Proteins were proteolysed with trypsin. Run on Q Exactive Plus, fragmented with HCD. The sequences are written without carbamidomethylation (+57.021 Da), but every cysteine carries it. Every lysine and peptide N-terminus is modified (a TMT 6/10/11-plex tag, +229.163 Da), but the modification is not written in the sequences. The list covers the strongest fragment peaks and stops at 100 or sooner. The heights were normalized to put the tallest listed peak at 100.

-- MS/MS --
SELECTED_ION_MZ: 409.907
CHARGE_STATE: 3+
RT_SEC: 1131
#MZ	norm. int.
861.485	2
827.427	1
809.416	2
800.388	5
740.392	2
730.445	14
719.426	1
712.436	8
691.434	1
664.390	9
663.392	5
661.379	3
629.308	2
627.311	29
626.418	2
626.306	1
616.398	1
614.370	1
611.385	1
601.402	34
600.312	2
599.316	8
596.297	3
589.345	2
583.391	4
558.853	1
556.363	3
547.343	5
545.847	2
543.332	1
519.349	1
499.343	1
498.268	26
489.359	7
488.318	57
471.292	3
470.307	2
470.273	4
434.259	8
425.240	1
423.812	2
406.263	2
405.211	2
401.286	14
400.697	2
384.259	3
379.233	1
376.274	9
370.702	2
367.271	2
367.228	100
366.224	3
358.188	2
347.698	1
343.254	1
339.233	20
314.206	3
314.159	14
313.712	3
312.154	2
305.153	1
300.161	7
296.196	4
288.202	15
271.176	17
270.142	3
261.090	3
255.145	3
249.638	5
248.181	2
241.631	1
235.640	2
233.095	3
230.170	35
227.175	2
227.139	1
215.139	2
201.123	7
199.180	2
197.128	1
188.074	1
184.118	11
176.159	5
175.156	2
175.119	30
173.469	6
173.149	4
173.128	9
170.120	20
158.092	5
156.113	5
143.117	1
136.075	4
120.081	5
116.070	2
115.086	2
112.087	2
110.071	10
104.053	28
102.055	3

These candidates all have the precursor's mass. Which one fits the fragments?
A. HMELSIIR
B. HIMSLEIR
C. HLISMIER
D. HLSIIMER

(A)

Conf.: 0.99
Identified fragments: immonium E = 102.055; immonium M = 104.053; immonium H = 110.071; immonium R-NH3 = 112.087; y1-NH3 = 158.092; internal LS-CO = 173.128; y1 = 175.119; b1 2+ = 184.118; internal II-CO = 199.180; internal LS = 201.123; internal II = 227.175; intact tag = 230.170; internal ME-CO = 233.095; b2 2+ = 249.638; internal ME = 261.090; y2-NH3 = 271.176; y2 = 288.202; internal LSI-H2O = 296.196; b3-H2O 2+ = 305.153; b3 2+ = 314.159; internal LSI = 314.206; a1 = 339.233; b1 = 367.228; b4 2+ = 370.702; y3-NH3 = 384.259; y3 = 401.286; b5-H2O 2+ = 405.211; a2 = 470.273; y4-H2O = 470.307; y4-NH3 = 471.292; y4 = 488.318; b2 = 498.268; y5-H2O = 583.391; a3 = 599.316; y5 = 601.402; b3 = 627.311; y6-H2O = 712.436; y6 = 730.445; b4 = 740.392; b5-H2O = 809.416; b5 = 827.427; y7 = 861.485